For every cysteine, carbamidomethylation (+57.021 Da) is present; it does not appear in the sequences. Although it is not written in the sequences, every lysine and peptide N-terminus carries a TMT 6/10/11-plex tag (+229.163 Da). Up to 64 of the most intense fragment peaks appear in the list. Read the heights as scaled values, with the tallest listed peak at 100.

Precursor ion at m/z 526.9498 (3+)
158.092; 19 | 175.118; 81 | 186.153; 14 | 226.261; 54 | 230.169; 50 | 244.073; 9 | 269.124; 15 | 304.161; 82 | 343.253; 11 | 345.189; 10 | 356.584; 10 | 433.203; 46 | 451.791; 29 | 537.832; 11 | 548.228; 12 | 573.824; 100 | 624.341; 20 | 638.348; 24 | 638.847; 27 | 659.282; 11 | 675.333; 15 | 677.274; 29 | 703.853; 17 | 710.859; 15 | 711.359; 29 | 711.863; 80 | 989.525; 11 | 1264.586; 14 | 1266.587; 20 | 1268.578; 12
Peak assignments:
158.092: y1-NH3+
175.118: y1+
230.169: intact tag
304.161: y2+
343.253: b1+
433.203: y3+
451.791: b4++
548.228: y4+
573.824: b6++
638.348: b7++
638.847: b7++ 13C
677.274: y5+
Rank 1: LKSDEDEER (prob. 0.99)
Modifications: only the fixed ones
Precursor mass error: -1.7 ppm
Bond coverage: 6 of 8
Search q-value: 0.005
From protein: Peptidyl-prolyl cis-trans isomerase FKBP10 (FKBP10, Q96AY3)
Position in protein: 569-577
Protein's organism: Homo sapiens
Precursor neutral mass: 1577.828 Da
Order not shown by the fragments: K2-D4

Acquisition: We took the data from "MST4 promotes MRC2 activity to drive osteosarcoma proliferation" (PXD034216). Sample from Homo sapiens. The digesting enzyme was trypsin. The instrument was Orbitrap Fusion, and the fragmentation method was HCD.